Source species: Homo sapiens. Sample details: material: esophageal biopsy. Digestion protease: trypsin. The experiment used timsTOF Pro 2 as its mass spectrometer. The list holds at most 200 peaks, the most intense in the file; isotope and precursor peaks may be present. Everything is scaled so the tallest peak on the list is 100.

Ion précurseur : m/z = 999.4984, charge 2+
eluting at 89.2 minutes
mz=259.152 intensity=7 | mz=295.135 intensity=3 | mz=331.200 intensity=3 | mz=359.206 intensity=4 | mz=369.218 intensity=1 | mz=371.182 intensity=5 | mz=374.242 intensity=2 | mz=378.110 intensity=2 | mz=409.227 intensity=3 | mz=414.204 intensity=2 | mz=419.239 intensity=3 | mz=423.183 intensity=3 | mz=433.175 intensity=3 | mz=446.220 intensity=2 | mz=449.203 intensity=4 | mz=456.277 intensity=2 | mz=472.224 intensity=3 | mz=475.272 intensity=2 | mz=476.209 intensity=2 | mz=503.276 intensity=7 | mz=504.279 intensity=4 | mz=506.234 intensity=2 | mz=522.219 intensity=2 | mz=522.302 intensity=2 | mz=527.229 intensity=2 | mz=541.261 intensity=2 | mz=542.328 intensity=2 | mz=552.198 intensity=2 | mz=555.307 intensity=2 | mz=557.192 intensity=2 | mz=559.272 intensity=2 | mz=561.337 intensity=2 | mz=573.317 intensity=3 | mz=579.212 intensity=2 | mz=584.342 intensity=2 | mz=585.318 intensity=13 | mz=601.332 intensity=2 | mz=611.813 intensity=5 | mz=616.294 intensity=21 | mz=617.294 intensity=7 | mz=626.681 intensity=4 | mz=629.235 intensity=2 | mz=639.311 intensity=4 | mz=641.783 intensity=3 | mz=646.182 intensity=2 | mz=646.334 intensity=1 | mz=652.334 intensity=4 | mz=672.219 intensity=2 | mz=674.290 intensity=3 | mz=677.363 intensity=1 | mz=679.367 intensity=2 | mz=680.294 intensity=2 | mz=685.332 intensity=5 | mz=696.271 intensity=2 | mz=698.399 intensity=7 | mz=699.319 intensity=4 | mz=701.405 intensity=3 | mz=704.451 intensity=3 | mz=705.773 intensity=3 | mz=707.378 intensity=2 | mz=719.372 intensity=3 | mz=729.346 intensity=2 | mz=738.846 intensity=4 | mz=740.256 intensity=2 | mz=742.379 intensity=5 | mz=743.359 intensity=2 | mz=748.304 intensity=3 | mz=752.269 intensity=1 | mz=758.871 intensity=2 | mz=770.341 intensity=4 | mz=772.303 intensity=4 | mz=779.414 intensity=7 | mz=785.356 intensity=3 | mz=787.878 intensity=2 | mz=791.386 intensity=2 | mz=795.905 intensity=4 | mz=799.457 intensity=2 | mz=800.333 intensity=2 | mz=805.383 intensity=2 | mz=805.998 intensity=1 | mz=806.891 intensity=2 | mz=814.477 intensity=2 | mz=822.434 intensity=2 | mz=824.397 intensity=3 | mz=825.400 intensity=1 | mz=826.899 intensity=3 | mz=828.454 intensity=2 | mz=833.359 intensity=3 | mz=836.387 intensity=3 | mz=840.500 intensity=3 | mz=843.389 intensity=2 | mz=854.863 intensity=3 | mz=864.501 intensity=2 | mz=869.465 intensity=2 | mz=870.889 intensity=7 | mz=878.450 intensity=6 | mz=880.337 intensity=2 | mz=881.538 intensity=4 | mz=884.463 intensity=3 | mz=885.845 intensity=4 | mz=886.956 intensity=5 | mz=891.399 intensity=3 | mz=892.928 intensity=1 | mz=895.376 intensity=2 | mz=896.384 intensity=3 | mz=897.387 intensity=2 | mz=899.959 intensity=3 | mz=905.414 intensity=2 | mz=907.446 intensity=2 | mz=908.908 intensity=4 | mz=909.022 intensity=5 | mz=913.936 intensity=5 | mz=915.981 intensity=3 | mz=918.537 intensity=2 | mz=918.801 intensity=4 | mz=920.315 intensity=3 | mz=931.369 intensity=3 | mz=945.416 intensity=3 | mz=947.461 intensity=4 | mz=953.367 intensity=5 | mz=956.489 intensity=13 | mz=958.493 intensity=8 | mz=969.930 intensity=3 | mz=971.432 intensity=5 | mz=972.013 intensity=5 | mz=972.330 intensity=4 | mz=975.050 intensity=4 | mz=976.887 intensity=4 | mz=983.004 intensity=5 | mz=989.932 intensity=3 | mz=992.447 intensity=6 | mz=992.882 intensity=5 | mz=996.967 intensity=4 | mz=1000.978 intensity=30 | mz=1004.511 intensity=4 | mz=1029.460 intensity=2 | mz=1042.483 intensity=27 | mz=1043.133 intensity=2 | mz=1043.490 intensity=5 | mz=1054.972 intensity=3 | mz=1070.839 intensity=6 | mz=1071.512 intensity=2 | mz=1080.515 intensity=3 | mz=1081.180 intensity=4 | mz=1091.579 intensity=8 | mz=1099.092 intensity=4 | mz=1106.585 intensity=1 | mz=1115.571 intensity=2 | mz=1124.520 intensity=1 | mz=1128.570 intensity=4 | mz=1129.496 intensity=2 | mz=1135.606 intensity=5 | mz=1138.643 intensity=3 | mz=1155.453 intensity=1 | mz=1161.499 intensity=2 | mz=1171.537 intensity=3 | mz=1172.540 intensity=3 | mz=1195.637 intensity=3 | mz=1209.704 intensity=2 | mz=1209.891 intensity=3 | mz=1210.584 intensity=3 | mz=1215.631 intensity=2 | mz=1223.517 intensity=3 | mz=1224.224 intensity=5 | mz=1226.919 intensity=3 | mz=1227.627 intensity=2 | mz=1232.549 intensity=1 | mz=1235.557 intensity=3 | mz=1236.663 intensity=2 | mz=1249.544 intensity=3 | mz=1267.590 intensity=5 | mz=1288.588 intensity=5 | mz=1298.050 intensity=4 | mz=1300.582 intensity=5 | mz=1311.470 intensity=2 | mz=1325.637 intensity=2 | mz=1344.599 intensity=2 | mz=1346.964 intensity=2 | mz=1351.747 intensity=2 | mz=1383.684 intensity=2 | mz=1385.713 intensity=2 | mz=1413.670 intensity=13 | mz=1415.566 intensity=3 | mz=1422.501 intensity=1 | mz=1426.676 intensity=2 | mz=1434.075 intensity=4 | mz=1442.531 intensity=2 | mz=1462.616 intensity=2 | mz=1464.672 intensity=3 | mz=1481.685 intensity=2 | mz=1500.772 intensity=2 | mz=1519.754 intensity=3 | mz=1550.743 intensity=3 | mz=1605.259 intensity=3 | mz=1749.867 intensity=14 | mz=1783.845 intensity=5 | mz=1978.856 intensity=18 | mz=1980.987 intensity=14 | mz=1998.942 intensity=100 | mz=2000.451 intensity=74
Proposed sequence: TILQEIEEPSLEPENEK (70%)
Neutral mass: 1996.982 Da
Fragment ions:
mz,ion
616.29,y5+
1042.48,y9+
1171.54,y10+
1300.58,y11+
1413.67,y12+
1783.85,y15+
456.28,b4+
585.32,b5+
698.40,b6+
956.49,b8+
641.78,y11-H2O++
617.29,y5+ M+1
1043.49,y9+ M+1
1172.54,y10+ M+1